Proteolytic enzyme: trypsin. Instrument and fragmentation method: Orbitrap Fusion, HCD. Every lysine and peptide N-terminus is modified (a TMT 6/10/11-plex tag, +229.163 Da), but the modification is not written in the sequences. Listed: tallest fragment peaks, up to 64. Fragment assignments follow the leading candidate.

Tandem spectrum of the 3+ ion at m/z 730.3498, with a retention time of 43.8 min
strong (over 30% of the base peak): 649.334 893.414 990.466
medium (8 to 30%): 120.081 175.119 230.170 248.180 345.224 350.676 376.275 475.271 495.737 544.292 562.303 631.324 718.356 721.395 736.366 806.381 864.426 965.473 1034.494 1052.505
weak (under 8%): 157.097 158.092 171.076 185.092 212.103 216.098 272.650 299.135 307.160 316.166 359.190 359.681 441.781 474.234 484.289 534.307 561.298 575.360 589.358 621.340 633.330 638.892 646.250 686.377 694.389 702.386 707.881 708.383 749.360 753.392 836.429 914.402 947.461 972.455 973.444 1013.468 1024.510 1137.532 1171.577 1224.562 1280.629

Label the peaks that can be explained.
175.12: y(1)+; 345.22: y(3)+; 561.30: y(5)+; 749.36: y(7)+; 806.38: y(8)+; 893.41: y(9)+; 990.47: y(10)+; 495.74: y(10)++; 1137.53: y(11)+; 1224.56: y(12)+; 475.27: b(3)+; 562.30: b(4)+; 649.33: b(5)+; 736.37: b(6)+; 864.43: b(7)+; 965.47: b(8)+; 1052.51: b(9)+; 158.09: y(1)-NH3+; 972.46: y(10)-H2O+; 973.44: y(10)-NH3+; 544.29: b(4)-H2O+; 631.32: b(5)-H2O+; 718.36: b(6)-H2O+; 947.46: b(8)-H2O+; 1034.49: b(9)-H2O+; 534.31: a(4)+; 621.34: a(5)+; 836.43: a(7)+; 1024.51: a(9)+; 157.10: PS-CO internal; 185.09: PS internal; 216.10: SQ internal; 299.14: PSGG internal; 120.08: imm. F; 230.17: intact tag

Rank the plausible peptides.
  GSTSSSQTSFPSGGMTDAVR - 99%

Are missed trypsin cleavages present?
Zero missed sites.

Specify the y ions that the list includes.
y1, y3, y5, y7, y8, y9, y10, y11 and y12.

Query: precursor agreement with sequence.
Calc. m/z 730.3496, error +0.3 ppm.

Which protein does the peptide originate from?
Transcription elongation factor S-II (TfIIS, P20232), residues 135 to 154.